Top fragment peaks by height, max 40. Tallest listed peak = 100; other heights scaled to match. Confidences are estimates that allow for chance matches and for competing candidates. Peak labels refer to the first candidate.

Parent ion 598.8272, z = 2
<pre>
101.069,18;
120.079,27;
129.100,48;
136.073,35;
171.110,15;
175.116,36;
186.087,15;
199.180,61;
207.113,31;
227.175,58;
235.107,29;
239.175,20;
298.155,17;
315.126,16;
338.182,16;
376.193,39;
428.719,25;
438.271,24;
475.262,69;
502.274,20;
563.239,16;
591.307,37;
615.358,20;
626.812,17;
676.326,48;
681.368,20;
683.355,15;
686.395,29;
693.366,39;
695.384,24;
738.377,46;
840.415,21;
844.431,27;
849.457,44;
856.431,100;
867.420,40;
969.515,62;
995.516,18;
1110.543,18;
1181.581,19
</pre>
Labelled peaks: [(175.116, "y1+ +R"), (502.274, "y5+"), (615.358, "y6+ +L"), (686.395, "y7+ +A"), (849.457, "y8+ +Y"), (235.107, "b2+ +SF"), (695.384, "b6+"), (207.113, "a2+"), (120.079, "immonium F"), (136.073, "immonium Y")]
Match: SFIYALAAQGR
ID confidence: 0.99
Not ruled out: none
Chemical formula: C55H85N15O15
Theoretical neutral mass: 1195.6350 Da
Precursor mass error: +4.1 ppm
Bonds covered: 6 of 10
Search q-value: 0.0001
From protein: L-lactate dehydrogenase (lldD, Q9KKW6)
Position in protein: 331-341
Species: Vibrio cholerae
Residues the ladder does not order: S1-F2, A7-G10

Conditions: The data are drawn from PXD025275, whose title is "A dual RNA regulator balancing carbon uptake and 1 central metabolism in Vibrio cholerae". Organism of origin: Vibrio cholerae O1 biovar El Tor str. N16961. Sample details: material: cell lysate immunoprecipitate; genotype: wild type with empty vector control; treatment: anti-FLAG pull-down; medium: LB; time: mid-log phase. The peptides come from proteins digested with trypsin. MS2 spectra: HCD, acquired on Q Exactive Plus.